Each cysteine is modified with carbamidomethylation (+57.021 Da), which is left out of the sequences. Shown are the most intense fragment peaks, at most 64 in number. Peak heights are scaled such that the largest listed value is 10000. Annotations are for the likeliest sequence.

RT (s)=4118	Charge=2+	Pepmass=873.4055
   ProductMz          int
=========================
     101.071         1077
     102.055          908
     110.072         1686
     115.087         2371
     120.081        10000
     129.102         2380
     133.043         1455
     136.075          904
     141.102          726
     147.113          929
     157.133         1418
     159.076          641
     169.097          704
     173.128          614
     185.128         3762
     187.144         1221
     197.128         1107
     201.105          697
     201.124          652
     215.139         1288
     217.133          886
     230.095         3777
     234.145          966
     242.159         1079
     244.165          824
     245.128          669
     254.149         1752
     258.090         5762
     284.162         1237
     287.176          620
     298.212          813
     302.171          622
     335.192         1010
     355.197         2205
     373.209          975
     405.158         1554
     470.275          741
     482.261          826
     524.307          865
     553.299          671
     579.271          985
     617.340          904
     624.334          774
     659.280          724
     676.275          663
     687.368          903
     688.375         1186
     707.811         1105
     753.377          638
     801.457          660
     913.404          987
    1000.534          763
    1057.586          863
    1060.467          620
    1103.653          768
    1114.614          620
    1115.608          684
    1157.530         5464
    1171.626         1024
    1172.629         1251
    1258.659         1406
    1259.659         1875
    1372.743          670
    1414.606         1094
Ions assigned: y1 +K (147.113) | y2 +S (234.145) | y3 +T (335.192) | y4 +F (482.261) | y5 +A (553.299) | y6 +A (624.334) | y7 +E (753.377) | y8 +C (913.404) | y9 +F (1060.467) | y10 +P (1157.530) | y10²⁺ (579.271) | y11²⁺ +C (659.280) | y12 +P (1414.606) | y12²⁺ (707.811) | b2 +LA (185.128) | y1-H2O (129.102) | a2 (157.133) | int(FPC) (405.158) | int(PFCEAA) (676.275) | immonium E (102.055) | immonium F (120.081) | immonium C(cam) (133.043)
Sequences that fit:
1. LAFPCPFCEAAFTSK (firm)
PTMs: only the fixed ones
Chemical formula: C80H116N18O22S2
Calculated mass: 1744.7953 Da
Explained intensity: 44%
Backbone bonds with an ion: 13 of 14
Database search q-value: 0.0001
Organism: Homo sapiens
Residues whose order the peaks leave open: L1-A2

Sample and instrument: In terms of species, the sample is from Homo sapiens. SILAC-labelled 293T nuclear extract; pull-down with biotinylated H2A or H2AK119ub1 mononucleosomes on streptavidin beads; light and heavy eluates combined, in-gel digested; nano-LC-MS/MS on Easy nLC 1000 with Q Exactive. Recorded for this sample: strain: HEK293T; material: nuclear extract pull-down; extract: mononucleosome pull-down, in-gel digest; bait: H2AK119ub1 mononucleosome and unmodified H2A mononucleosome mixed. The peptides result from digestion with trypsin. Note that the data were acquired on Q Exactive with HCD fragmentation.